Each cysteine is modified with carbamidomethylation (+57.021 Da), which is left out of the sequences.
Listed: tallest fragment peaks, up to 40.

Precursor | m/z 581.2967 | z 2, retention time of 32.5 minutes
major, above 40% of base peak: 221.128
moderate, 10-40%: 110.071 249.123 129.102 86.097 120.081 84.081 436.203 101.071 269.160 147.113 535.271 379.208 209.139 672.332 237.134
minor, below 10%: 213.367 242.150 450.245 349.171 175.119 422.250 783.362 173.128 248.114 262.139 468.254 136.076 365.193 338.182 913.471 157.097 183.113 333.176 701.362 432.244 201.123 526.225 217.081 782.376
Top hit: TFLQHVSSDK
Confidence: secure, 99%
Modifications: none | Error: -3.2 ppm | Protein match: Saccharolysin (PRD1, P25375) | Protein positions: 98-107 | Species: Saccharomyces cerevisiae | Peptide ends: one end was not made by the enzyme | Stretches of unproven order: T1-F2, L3-Q4
Marked peaks:
147.113,y1
262.139,y2
349.171,y3
436.203,y4
535.271,y5
672.332,y6
913.471,y8
249.123,b2
129.102,y1-H2O
782.376,y7-H2O
783.362,y7-NH3
221.128,a2
209.139,internal HV-CO
237.134,internal HV
242.150,internal LQ
365.193,internal QHV
379.208,internal LQH
84.081,immonium K-NH3
86.097,immonium L/I
101.071,immonium Q
110.071,immonium H
120.081,immonium F

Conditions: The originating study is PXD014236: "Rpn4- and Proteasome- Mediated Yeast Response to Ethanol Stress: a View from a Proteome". The sample was sourced from Saccharomyces cerevisiae. Recorded for this sample: medium: YPD. Digestion of the proteins employed trypsin. Instrument: Q Exactive HF.